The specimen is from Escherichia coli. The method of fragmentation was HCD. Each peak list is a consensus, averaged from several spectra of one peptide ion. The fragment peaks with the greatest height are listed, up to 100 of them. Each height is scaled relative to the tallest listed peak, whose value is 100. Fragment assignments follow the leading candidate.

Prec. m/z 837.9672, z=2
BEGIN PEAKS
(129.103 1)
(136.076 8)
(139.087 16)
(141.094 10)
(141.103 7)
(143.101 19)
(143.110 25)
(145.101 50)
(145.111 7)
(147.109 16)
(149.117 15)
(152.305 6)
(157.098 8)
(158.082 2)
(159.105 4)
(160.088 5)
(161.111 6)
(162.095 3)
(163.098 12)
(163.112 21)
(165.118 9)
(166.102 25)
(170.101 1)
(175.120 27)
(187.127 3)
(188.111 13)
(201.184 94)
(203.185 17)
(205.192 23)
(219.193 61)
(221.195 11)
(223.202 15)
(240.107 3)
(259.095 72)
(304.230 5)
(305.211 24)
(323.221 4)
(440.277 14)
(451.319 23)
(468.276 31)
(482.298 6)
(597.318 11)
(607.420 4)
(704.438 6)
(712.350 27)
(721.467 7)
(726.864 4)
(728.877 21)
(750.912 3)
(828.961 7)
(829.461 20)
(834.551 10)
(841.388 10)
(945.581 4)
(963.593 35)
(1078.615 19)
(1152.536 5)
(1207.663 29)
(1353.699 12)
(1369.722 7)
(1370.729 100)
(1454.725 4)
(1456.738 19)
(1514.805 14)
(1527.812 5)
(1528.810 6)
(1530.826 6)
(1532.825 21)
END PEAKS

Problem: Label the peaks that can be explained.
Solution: 175.12: y1 +R | 607.42: y2 +K[+304.2054] | 721.47: y3 +N | 834.55: y4 +I | 963.59: y5 +E | 482.30: y5^2 | 1078.62: y6 +D | 1207.66: y7 +E | 468.28: b1 +[+304.2054]-Y | 597.32: b2 +E | 712.35: b3 +D | 841.39: b4 +E | 750.91: b7^2 +INK[+304.2054] | 704.44: y3-NH3 | 945.58: y5-H2O | 440.28: a1 | 828.96: precursor-H2O^2 | 829.46: precursor-NH3^2 | 136.08: Y immonium | 305.21: intact tag

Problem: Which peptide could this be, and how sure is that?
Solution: [+304.2054]-YEDEINK[+304.2054]R 99%

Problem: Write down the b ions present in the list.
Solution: b1, b2, b3, b4 and b7.

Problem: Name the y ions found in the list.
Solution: y1, y2, y3, y4, y5, y6 and y7.